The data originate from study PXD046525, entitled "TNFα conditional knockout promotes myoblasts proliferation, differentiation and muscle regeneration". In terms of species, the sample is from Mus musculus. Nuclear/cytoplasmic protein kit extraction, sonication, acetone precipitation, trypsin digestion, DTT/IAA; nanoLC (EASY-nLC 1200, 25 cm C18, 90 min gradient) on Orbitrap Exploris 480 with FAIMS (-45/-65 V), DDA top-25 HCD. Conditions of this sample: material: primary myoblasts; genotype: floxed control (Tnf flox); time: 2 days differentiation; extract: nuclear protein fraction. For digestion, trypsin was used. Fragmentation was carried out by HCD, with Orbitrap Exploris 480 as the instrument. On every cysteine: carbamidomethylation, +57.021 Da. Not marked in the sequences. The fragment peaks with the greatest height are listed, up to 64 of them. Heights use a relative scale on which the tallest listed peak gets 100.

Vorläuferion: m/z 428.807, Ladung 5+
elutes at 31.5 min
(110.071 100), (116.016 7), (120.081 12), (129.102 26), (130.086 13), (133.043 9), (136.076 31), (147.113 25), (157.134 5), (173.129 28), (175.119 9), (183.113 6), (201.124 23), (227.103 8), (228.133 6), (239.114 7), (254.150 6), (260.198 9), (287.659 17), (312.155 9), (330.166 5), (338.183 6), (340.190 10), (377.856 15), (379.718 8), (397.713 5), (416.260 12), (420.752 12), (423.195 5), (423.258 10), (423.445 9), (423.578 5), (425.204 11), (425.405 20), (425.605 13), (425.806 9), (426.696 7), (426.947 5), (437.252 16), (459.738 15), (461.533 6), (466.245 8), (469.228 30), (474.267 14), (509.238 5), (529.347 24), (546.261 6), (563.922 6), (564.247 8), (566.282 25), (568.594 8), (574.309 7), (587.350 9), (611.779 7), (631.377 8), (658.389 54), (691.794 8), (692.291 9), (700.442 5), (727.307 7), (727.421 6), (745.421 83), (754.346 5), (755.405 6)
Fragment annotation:
* 110.071 = Imm-H
* 120.081 = Imm-F
* 129.102 = y1-18
* 130.086 = y1-17
* 133.043 = Imm-C(cam)
* 136.076 = Imm-Y
* 147.113 = y1
* 239.114 = b2
* 260.198 = y2
* 287.659 = b5(2+)
* 338.183 = b3
* 379.718 = b7(2+)
* 397.713 = y6(2+)
* 423.258 = y3
* 425.204 = precursor-18(5+)
* 425.405 = precursor-17(5+)
* 425.605 = precursor-17(5+) iso1
* 425.806 = precursor-17(5+) iso2
* 437.252 = b4
* 459.738 = b8(2+)
* 461.533 = y10(3+)
* 466.245 = y7(2+)
* 546.261 = y8(2+)
* 568.594 = y13(3+)
* 574.309 = b5
* 611.779 = y9(2+)
* 691.794 = y10(2+)
* 692.291 = y10(2+) iso1
* 727.307 = y11(2+)
Rank 1: HTVVHLACMCHSFHYIK 99%
PTMs: only the fixed ones
Chemical formula: C95H142N28O23S3
Explained intensity: 47%
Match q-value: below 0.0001
Source protein: Very-long-chain enoyl-CoA reductase (Tecr, Q9CY27)
Taxon: Mus musculus
Precursor neutral mass: 2138.999 Da
Stretches of unproven order: H1-T2, S12-H14
Probable second peptide in the scan: LSELQLR (2+), giving y1 175.119, b2 201.124, b3 330.166, y3 416.260, y4 529.347, y5 658.389, y6 745.421